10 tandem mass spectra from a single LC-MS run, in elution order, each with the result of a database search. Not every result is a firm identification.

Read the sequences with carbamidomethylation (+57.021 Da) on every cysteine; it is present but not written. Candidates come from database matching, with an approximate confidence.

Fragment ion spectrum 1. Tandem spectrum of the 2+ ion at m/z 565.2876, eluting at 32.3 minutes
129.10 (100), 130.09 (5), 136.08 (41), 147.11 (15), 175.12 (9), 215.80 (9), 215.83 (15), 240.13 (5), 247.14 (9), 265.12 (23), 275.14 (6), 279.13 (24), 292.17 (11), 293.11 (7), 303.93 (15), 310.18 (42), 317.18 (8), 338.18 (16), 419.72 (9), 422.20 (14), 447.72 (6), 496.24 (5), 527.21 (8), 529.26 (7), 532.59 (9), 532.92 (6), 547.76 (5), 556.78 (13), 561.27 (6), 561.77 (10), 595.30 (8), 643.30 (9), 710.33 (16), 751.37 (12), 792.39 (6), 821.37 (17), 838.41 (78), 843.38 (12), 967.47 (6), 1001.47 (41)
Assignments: 175.12 [y1]; 338.18 [y2]; 751.37 [y7]; 838.41 [y8]; 1001.47 [y9]; 292.17 [b2]; 792.39 [b8]; 821.37 [y8-NH3]; 275.14 [b2-NH3]; 556.78 [p-NH3²⁺]; 136.08 [immonium Y]
Candidates, best first:
#1 KYSGGVAEYR (confidence 99%)

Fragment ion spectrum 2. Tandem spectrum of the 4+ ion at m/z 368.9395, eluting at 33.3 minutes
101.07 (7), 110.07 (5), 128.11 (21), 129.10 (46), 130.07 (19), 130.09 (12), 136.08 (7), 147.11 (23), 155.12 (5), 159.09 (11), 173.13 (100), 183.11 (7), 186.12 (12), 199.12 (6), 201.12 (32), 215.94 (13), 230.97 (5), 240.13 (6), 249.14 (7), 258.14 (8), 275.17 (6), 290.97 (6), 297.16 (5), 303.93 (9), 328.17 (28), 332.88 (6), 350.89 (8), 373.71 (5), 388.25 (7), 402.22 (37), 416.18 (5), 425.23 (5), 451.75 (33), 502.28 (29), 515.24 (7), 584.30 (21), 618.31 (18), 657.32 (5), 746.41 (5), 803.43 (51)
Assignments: 147.11 [y1]; 129.10 [y1-H2O]; 130.09 [y1-NH3]; 258.14 [y5-NH3²⁺]; 249.14 [b2-NH3]; 110.07 [immonium H]; 159.09 [immonium W]
Candidates, best first:
#1 KHWWTDSGAEKK (confidence 60%)
#2 none of these (confidence 40%)
Probable co-eluting peptide: VTVGKDDIQK [z=3] - 201.12 [b2]; 275.17 [y2]; 388.25 [y3]; 618.31 [y5]; 746.41 [y6]; 803.43 [y7]

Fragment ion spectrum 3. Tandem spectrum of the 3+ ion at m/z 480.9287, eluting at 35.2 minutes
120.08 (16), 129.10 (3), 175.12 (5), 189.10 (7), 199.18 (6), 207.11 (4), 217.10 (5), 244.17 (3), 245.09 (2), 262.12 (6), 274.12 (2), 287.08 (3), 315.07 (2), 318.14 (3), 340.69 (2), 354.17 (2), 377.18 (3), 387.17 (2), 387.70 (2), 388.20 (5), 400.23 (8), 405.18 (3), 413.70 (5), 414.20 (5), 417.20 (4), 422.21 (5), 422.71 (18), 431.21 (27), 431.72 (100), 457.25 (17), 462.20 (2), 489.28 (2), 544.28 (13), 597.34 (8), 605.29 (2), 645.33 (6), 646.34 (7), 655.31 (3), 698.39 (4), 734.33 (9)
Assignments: 175.12 [y1]; 400.23 [y4]; 274.12 [b2]
Candidates, best first:
#1 WSTPRVSGAVPGAR (confidence 60%)
#2 none of these (confidence 40%)

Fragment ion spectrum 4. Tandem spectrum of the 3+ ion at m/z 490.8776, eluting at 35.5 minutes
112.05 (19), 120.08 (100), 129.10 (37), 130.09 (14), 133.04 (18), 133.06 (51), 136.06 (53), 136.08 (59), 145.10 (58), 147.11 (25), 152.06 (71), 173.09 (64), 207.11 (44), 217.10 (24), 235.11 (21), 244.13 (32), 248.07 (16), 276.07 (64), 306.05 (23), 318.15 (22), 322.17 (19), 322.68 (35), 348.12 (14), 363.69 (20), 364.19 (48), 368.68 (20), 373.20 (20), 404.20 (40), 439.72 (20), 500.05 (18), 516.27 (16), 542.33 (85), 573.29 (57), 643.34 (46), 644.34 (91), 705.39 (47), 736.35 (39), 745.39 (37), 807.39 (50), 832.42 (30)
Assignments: 147.11 [y1]; 129.10 [y1-H2O]; 130.09 [y1-NH3]; 133.04 [a1]; 120.08 [immonium F]
Candidates, best first:
#1 CPTCPDACSFKK (confidence 60%)
#2 none of these (confidence 40%)

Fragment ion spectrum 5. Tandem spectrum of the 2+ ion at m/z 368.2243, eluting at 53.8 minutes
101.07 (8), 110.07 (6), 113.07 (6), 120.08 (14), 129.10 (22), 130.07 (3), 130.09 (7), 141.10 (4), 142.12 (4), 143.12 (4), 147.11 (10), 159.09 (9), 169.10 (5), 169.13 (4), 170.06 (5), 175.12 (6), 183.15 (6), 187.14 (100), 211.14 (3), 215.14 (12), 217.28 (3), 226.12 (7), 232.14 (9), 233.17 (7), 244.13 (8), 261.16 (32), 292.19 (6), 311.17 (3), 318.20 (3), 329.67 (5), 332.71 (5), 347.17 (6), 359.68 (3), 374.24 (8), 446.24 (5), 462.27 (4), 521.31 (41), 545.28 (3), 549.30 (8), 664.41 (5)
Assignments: 147.11 [y1]; 374.24 [y4]; 521.31 [y5]; 261.16 [y5²⁺]; 215.14 [b2]; 129.10 [y1-H2O]; 130.09 [y1-NH3]; 187.14 [a2]; 120.08 [immonium F]
Candidates, best first:
#1 TIFGGIK (confidence 40%)
#2 TLFGGLK (confidence 40%)
#3 none of these (confidence 20%)

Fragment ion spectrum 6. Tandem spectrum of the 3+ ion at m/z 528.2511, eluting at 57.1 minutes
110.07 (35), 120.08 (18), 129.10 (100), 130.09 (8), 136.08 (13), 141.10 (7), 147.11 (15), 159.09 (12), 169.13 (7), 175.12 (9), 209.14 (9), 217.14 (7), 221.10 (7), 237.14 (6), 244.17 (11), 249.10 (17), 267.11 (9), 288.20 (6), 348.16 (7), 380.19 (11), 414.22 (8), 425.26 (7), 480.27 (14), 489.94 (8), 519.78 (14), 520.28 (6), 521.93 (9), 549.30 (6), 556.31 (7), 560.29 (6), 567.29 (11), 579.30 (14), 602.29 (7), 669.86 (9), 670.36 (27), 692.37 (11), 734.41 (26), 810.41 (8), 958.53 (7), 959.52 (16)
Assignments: 175.12 [y1]; 288.20 [y2]; 425.26 [y3]; 556.31 [y4]; 237.14 [b2]; 209.14 [a2]; 110.07 [immonium H]; 159.09 [immonium W]
Candidates, best first:
#1 HVMSNTGNWMHIR (confidence 90%)

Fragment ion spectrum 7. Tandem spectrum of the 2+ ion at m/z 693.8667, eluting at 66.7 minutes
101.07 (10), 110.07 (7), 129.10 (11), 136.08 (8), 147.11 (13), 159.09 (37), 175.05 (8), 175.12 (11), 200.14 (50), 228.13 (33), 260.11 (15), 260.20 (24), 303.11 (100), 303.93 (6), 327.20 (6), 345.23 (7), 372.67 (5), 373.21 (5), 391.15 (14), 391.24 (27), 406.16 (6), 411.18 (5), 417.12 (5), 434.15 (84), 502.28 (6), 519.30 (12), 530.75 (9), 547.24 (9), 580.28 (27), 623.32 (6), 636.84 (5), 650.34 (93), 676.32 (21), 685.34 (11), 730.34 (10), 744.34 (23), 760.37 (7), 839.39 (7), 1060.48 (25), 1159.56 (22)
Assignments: 175.12 [y1]; 636.84 [y10²⁺]; 228.13 [b2]; 200.14 [a2]; 685.34 [p-NH3²⁺]; 101.07 [immonium Q]
Candidates, best first:
#1 NLEELQKEIDR (confidence 90%)

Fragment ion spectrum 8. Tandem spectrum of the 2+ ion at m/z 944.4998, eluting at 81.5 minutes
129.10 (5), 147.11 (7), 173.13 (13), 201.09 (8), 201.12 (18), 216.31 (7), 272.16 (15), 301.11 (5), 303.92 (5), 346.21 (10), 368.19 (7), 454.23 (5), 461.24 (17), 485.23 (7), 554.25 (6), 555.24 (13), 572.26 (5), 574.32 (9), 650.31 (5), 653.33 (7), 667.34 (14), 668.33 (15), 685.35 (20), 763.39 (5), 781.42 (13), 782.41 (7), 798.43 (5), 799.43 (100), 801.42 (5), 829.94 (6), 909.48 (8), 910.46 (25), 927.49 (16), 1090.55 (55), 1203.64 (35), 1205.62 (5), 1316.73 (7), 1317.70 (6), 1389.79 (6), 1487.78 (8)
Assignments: 147.11 [y1]; 346.21 [y3]; 461.24 [y4]; 574.32 [y5]; 799.43 [y7]; 927.49 [y8]; 1090.55 [y9]; 1203.64 [y10]; 1316.73 [y11]; 1487.78 [y13]; 201.12 [b2]; 272.16 [b3]; 685.35 [b7]; 798.43 [b8]; 129.10 [y1-H2O]; 909.48 [y8-H2O]; 910.46 [y8-NH3]; 554.25 [b6-H2O]; 555.24 [b6-NH3]; 667.34 [b7-H2O]; 668.33 [b7-NH3]; 173.13 [a2]; 201.09 [internal AE]; 301.11 [internal EGN]; 454.23 [internal PQLD]; 653.33 [internal PQLDAQ]
Candidates, best first:
#1 SLAEGNLLYQPQLDAQK (confidence 99%)

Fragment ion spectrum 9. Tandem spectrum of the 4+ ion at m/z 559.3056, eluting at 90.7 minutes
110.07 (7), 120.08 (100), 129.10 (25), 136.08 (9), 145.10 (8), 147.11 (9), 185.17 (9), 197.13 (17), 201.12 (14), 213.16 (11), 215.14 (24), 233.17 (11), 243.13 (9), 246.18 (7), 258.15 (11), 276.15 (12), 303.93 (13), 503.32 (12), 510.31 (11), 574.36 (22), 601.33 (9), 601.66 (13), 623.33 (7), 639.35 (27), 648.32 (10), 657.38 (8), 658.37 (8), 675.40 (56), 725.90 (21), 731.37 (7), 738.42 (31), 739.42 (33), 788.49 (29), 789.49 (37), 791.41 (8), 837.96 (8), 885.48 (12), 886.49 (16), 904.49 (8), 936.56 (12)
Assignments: 147.11 [y1]; 276.15 [y2]; 648.32 [y6]; 725.90 [y13²⁺]; 243.13 [b2]; 129.10 [y1-H2O]; 258.15 [y2-H2O]; 837.96 [y15-NH3²⁺]; 215.14 [a2]; 110.07 [immonium H]
Candidates, best first:
#1 ELATQQLPHLLKDVGSLDEK (confidence 90%)
Probable co-eluting peptide: DIKPANVFITATGVVK [z=3] - 246.18 [y2]; 503.32 [y5]; 574.36 [y6]; 639.35 [b6]; 675.40 [y7]; 738.42 [b7]; 788.49 [y8]; 885.48 [b8]

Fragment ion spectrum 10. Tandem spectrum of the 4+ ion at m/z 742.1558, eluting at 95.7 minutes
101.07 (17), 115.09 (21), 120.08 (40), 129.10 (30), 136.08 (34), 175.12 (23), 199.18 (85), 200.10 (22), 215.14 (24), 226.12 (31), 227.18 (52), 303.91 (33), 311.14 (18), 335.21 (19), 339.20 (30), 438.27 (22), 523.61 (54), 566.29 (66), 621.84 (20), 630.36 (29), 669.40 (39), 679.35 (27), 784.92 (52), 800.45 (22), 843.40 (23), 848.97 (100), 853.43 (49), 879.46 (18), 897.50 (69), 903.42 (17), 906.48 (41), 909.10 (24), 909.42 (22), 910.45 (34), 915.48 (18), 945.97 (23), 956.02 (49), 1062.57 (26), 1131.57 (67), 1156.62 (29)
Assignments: 175.12 [y1]; 669.40 [y6]; 335.21 [y6²⁺]; 800.45 [y7]; 897.50 [y8]; 848.97 [y15²⁺]; 906.48 [y16²⁺]; 956.02 [y17²⁺]; 1062.57 [y20²⁺]; 1156.62 [y22²⁺]; 227.18 [b2]; 199.18 [a2]; 200.10 [internal AQ]; 101.07 [immonium Q]
Candidates, best first:
#1 LLEAQVSTGGVVDPTTHLHLPMPVAVQR (confidence 90%)

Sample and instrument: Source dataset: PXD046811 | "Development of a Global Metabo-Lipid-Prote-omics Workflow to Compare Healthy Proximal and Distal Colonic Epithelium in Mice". Organism: Mus musculus. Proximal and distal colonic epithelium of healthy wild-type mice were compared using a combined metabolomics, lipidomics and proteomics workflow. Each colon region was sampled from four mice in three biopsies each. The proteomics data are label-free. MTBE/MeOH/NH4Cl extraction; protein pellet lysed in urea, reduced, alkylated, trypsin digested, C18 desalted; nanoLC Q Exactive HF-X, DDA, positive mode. Digestion was done with trypsin. Setup: Q Exactive HF-X, HCD.